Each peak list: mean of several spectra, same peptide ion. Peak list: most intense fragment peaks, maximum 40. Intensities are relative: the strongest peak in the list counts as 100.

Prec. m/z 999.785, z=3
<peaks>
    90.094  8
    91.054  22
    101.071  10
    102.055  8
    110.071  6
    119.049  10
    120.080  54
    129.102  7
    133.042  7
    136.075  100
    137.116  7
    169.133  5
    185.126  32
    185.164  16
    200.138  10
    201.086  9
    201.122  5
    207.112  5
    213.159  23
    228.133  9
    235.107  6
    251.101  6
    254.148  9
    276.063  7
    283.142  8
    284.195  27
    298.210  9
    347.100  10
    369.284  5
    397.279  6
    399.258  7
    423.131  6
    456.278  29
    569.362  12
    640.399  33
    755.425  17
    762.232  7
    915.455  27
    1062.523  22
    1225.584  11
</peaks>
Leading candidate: LVALFGC[Carbamidomethyl]GDQEDYAE[Carbamidomethyl]YFC[Carbamidomethyl]DALGTIR[Carbamidomethyl]
Match probability: 10%
Other candidates: LVALFGC[Carbamidomethyl]GDQEDYAEYFC[Carbamidomethyl]D[Carbamidomethyl]ALGTIR[Carbamidomethyl] (confidence 10%); LVALFGC[Carbamidomethyl]GDQE[Carbamidomethyl]DYAEYFC[Carbamidomethyl]DALGTIR[Carbamidomethyl] (confidence 10%); LVALFGC[Carbamidomethyl]GDQED[Carbamidomethyl]YAEYFC[Carbamidomethyl]DALGTIR[Carbamidomethyl] (confidence 10%); something unlisted (confidence 60%)
Same sequence; the site is what is uncertain.
Fragment assignments under the best match:
imm. Q 101.071
imm. E 102.055
imm. F 120.080
imm. C(cam) 133.042
imm. Y 136.075
internal AL 185.126
a2 185.164
internal YA-28 207.112
b2 213.159
internal YA 235.107
internal C[Carbamidomethyl]D 276.063
b3 284.195
internal C[Carbamidomethyl]DA 347.100
a4 369.284
b4 397.279
internal FC[Carbamidomethyl]D 423.131
b9-18 915.455

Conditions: Sample species: Escherichia coli. The spectra were recorded with HCD fragmentation.